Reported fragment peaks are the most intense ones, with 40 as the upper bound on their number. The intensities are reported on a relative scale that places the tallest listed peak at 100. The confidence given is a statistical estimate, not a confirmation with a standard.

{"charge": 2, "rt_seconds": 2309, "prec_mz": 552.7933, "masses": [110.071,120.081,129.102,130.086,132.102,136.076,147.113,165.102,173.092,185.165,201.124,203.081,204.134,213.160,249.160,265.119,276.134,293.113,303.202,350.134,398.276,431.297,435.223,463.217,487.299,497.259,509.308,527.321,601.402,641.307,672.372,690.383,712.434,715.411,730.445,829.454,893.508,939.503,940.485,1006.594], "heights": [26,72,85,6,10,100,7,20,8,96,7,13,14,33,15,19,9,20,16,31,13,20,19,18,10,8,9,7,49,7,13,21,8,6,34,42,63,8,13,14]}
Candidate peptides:
  FQNEVARQL	0.98
Modifications: none
Molecular formula: C48H77N15O15
Bonds covered: 4 of 8
From protein: Endoplasmic reticulum resident protein 44 (ERP44, Q9BS26)
Position in protein: 279-287
Species: Homo sapiens
Precursor neutral mass: 1103.572 Da
Identified fragments:
* 120.081 = imm F
* 829.454 = y7
* 940.485 = y8-NH3
* 487.299 = y4
* 132.102 = y1
* 276.134 = b2
* 939.503 = y8-H2O
* 715.411 = y6
Probable co-eluting peptide: VLYEGIKVGK/2 at m/z 553.33, with y1 147.113, y2 204.134, b2 213.160, y3 303.202, y4 431.297, y6 601.402, y7 730.445, y8 893.508, y9 1006.594

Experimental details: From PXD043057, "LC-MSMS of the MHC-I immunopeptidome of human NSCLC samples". In terms of species, the sample is from Homo sapiens. Experimental condition: material: lung tumor tissue; clinical group: non-small cell lung carcinoma; extract: MHC class I immunoprecipitation (W6/32), eluted peptides. The peptides were measured without protease digestion. Analysis was carried out on orbitrap.